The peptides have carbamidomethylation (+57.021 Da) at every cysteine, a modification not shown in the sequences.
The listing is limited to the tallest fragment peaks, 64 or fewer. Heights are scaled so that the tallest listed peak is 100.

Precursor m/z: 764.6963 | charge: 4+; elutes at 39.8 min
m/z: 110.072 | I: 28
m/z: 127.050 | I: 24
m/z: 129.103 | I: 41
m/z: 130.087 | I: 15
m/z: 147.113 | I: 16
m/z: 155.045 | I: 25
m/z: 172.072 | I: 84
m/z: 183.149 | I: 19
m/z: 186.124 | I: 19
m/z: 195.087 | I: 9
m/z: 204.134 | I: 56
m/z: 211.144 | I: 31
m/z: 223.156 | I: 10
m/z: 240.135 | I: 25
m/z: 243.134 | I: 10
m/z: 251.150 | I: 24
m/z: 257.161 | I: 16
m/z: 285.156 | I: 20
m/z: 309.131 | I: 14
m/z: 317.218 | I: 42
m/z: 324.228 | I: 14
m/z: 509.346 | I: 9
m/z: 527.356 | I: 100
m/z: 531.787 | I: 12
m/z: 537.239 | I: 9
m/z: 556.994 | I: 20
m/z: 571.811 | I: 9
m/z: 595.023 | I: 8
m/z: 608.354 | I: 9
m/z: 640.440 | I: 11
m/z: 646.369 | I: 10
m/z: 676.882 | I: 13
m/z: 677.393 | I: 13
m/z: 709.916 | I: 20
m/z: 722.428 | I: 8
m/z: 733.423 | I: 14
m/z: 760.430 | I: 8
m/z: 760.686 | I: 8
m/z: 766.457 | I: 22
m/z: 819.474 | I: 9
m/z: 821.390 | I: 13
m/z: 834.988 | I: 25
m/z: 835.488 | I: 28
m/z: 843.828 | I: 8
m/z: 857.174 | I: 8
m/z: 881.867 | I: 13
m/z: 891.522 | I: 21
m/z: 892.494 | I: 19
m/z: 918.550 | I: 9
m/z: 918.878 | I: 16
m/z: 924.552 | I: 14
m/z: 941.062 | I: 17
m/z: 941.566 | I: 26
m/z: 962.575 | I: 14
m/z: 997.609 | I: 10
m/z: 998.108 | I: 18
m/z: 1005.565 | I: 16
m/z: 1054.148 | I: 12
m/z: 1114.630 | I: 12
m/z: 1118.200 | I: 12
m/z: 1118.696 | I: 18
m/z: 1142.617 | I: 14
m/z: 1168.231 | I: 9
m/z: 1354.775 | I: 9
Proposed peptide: GNIENGHVKLIVIHLKNNREHLPLIGK
Reliability: near certain
Close rivals: nothing close
PTMs: none
Elemental formula: C137H231N43O36
Matched intensity: 75%
Bond coverage: 16 of 26
From protein: F-box only protein 15 (FBXO15, Q8NCQ5)
Residues: 380-406
Taxon: Homo sapiens
Ions assigned: imm(H) at 110.072 | y1-H2O at 129.103 | y1-NH3 at 130.087 | y1 at 147.113 | b2-NH3 at 155.045 | b2 at 172.072 | int LP-CO at 183.149 | y2-H2O at 186.124 | int GH at 195.087 | y2 at 204.134 | int LP at 211.144 | int IH-CO at 223.156 | int IE at 243.134 | int IH at 251.150 | a3 at 257.161 | b3 at 285.156 | int NGH at 309.131 | y3 at 317.218 | int LPL at 324.228 | y5 at 527.356 | b10^2 at 531.787 | y14^3 at 556.994 | y6 at 640.440 | y12^2 at 709.916 | b20^3 at 760.430 | y13^2 at 766.457 | b15^2 at 819.474 | b8 at 821.390 | y14^2 at 834.988 | y14^2 M+1 at 835.488 | y15^2 at 891.522 | y24^3 at 924.552 | y16^2 at 941.062 | y16^2 M+1 at 941.566 | y17^2 at 997.609 | y17^2 M+1 at 998.108 | y18^2 at 1054.148 | y19^2 at 1118.200 | y19^2 M+1 at 1118.696

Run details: Sampled organism(s): Homo sapiens. Proteins were cut into peptides with trypsin. Acquired with HCD fragmentation.